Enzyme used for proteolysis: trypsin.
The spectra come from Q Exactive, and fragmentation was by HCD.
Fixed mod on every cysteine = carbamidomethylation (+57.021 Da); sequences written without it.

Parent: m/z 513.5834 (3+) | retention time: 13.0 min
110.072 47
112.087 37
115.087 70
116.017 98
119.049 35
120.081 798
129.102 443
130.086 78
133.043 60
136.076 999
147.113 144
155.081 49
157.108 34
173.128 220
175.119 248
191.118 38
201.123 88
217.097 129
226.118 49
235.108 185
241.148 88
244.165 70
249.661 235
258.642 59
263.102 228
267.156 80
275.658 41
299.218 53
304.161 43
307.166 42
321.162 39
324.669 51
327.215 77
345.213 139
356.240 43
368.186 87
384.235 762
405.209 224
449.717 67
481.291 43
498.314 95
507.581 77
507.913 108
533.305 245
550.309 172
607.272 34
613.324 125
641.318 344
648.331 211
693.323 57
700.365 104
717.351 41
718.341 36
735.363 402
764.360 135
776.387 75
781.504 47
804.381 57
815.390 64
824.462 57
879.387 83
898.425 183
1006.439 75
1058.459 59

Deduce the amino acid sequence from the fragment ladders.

The 3+ precursor ion, m/z 513.5834, has neutral mass 1537.728 Da.

From the C-terminus, the y series, with water plus one proton (19.018) as its origin:
y1 175.119: +156.101 = R
y2 304.161: +129.042 = E
y3 405.209: +101.048 = T
y4 533.305: +128.096 = K
y5 648.331: +115.026 = D
y6 735.363: +87.032 = S
y7 898.425: +163.062 = Y
y8 1058.459: +160.034 = C(+57.02)
Last y ion to whole peptide (MH+): 480.28 = a gap of unknown composition

b series (read from the N-terminus; start 1.007, a proton):
b 327.215: +326.208 = a gap of unknown composition
b 384.235: +57.020 = G
b 481.291: +97.056 = P
b 641.318: +160.027 = C(+57.02)
b 804.381: +163.063 = Y
b 1006.439: +202.058 = a gap that fits A + M, or D + S (order open)

The steps fix {326.208}GPCYSDKTER, where a mass stands for residues that they leave open.

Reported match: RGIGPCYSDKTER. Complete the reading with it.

RGI accounts for the 326.208 gap (calc. 326.207).
Whole peptide: calculated 1537.731 Da, measured 1537.728.

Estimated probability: 99%
What each peak is: y(1) at 175.119, y(2) at 304.161, y(3) at 405.209, y(4) at 533.305, y(4)++ at 267.156, y(5) at 648.331, y(5)++ at 324.669, y(6) at 735.363, y(6)++ at 368.186, y(7) at 898.425, y(7)++ at 449.717, y(8) at 1058.459, b(3) at 327.215, b(4) at 384.235, b(5) at 481.291, b(5)++ at 241.148, b(6) at 641.318, b(6)++ at 321.162, b(7) at 804.381, b(9) at 1006.439, y(1)-H2O at 157.108, y(4)-NH3++ at 258.642, y(6)-H2O at 717.351, y(6)-NH3 at 718.341, a(3) at 299.218, a(4) at 356.240, a(6) at 613.324, a(7) at 776.387, prec-H2O+++ at 507.581, prec-NH3+++ at 507.913, internal GP at 155.081, R-NH3 immonium at 112.087, C(cam) immonium at 133.043, Y immonium at 136.076
Probable co-eluting peptide: FDASNM[+15.9949]PTK [z=2] - y(1) at 147.113, b(2) at 263.102, y(3) at 345.213, y(6) at 693.323, y(7) at 764.360, y(8) at 879.387